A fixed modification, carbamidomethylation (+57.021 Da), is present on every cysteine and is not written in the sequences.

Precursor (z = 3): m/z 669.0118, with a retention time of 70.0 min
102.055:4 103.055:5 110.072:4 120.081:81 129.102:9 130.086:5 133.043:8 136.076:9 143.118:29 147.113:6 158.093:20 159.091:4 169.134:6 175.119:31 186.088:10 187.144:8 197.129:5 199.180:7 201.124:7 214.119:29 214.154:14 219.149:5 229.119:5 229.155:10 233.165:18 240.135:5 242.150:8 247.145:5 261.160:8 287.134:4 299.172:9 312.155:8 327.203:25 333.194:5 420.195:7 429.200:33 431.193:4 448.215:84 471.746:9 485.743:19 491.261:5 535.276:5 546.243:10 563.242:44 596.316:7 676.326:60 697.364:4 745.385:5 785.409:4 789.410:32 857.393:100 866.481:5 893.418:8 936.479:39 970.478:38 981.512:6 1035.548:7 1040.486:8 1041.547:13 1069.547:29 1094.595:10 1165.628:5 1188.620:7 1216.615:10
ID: CTQRPVDIVFLLDGSER
Certainty: confident, 99%
Chemical formula: C86H141N25O28S
Monoisotopic mass: 2004.0099 Da
Error: +1.8 ppm
Matched intensity: 73%
Bonds covered: 9 of 16
Taxon: Homo sapiens
Marked peaks: 175.119 (y1+) | 448.215 (y4+) | 563.242 (y5+) | 676.326 (y6+) | 789.410 (y7+) | 936.479 (y8+) | 1035.548 (y9+) | 546.243 (b4+) | 857.393 (b7+) | 429.200 (b7++) | 970.478 (b8+) | 485.743 (b8++) | 1069.547 (b9+) | 535.276 (b9++) | 1216.615 (b10+) | 158.093 (y1-NH3+) | 287.134 (y2-NH3+) | 431.193 (y4-NH3+) | 420.195 (b7-H2O++) | 133.043 (a1+) | 1041.547 (a9+) | 1188.620 (a10+) | 169.134 (internal PV-CO) | 197.129 (internal PV) | 201.124 (internal DI-CO) | 219.149 (internal VF-CO) | 229.119 (internal DI) | 233.165 (internal FL-CO) | 247.145 (internal VF) | 261.160 (internal FL) | 312.155 (internal PVD) | 102.055 (imm(E)) | 120.081 (imm(F))

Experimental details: Origin (species): Homo sapiens. Acquired with HCD fragmentation.